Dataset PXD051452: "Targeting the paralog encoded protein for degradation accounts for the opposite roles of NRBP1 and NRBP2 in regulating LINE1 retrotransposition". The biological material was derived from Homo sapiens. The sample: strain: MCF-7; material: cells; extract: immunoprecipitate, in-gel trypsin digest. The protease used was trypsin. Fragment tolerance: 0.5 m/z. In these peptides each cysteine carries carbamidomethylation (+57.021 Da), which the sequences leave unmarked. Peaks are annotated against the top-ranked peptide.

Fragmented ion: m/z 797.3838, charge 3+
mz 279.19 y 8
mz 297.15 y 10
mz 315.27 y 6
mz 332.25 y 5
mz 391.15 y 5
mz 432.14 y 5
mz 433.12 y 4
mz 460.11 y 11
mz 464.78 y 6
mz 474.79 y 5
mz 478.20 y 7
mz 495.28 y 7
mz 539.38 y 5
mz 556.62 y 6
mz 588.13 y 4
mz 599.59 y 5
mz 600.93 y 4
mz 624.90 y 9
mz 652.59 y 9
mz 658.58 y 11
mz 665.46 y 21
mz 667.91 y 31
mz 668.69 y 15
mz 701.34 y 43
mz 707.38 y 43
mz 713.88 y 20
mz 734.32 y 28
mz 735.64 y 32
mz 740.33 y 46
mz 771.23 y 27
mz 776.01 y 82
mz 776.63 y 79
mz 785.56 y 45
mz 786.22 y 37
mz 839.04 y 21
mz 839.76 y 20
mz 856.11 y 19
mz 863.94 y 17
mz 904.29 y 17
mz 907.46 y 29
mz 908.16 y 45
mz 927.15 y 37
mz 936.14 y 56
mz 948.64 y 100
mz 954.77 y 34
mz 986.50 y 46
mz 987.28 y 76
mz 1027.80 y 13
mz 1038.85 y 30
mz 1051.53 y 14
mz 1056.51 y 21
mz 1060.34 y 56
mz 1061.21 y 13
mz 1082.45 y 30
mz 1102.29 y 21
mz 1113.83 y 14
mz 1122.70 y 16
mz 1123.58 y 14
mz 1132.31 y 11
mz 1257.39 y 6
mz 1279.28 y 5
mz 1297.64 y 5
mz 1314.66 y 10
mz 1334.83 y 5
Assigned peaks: 332.25 -> y3 +GQK, 495.28 -> y4 +Y, 665.46 -> y6 +AV, 474.79 -> y9^2 +PAD, 1334.83 -> y13, 667.91 -> y13^2, 839.04 -> y17^2, 907.46 -> y18^2 +H, 1038.85 -> y20^2 +YV, 1082.45 -> y21^2 +S, 771.23 -> b7, 1056.51 -> b10 +GLD, 1257.39 -> b12 +SN, 1314.66 -> b13 +G, 1122.70 -> b22^2, 297.15 -> b3-18, 460.11 -> b4-18, 1297.64 -> b13-17, 1113.83 -> b22-18^2, 948.64 -> y9 or b19^2
Assignment: [Delta:H(2)C(2)]-NSSYVHGGLDSNGKPADAVYGQK (0.85) or anything else (0.15)
Calculated mass: 2389.1299 Da
Cleavages seen: 13 of 22
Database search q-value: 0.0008
Protein: Ras GTPase-activating protein-binding protein 1 (G3BP1, Q13283)
Organism: Homo sapiens
Measured neutral mass: 2389.130 Da